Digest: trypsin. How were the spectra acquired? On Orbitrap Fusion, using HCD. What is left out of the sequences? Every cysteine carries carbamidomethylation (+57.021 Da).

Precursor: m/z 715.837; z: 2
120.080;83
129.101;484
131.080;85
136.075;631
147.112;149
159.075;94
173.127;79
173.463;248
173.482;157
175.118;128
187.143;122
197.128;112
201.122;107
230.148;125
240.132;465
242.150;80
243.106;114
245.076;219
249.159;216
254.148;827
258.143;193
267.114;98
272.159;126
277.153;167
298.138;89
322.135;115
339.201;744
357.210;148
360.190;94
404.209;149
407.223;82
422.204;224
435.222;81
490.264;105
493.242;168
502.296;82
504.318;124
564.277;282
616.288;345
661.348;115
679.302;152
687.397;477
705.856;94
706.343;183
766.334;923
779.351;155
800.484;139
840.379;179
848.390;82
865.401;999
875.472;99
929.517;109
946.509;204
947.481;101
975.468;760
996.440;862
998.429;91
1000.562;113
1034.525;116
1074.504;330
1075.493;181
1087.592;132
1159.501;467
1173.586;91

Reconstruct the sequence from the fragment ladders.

The precursor has m/z 715.837 and charge 2+, which gives a neutral mass of 1429.659 Da.

Series: y; read from: C-terminus; start: water plus a proton (19.018):
y1 147.112: +128.094 = K
y? 422.204: +275.092 = tentatively M(+15.99) + Q, order unknown
y? 493.242: +71.038 = A
y? 564.277: +71.035 = A
y? 679.302: +115.025 = D
y? 766.334: +87.032 = S
y? 865.401: +99.067 = V
y? 996.440: +131.039 = M
y? 1159.501: +163.061 = Y
Remainder from the last y ion to MH+: 271.17 = a stretch of undetermined residues

b ladder, starting at 1.007 for a proton, read from the N-terminus:
b2 159.075: +158.068 = tentatively A + S, or G + T, order unknown
b3 272.159: +113.084 = L/I
b4 435.222: +163.063 = Y

Result: <gap 158.068>LYMVSDAA<gap 275.092>K, incomplete where a mass is shown. L = Leu or Ile.

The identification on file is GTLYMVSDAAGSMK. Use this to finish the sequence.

The gap of 158.068 is GT, calculated 158.069.
The gap of 275.092 is GSM, calculated 275.094.
Total: 1429.658 Da calculated, 1429.659 Da from the precursor.

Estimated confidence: high, 99%
Peak identities:
865.401  y9
766.334  y8
996.440  y10
254.148  b3-H2O
136.075  imm Y
129.101  y1-H2O
1159.501  y11
564.277  y6
422.204  y4
249.159  internal-LY-CO
493.242  y5
277.153  internal-LY
679.302  y7
147.112  y1
272.159  b3
159.075  b2
131.080  a2
407.223  a4
435.222  b4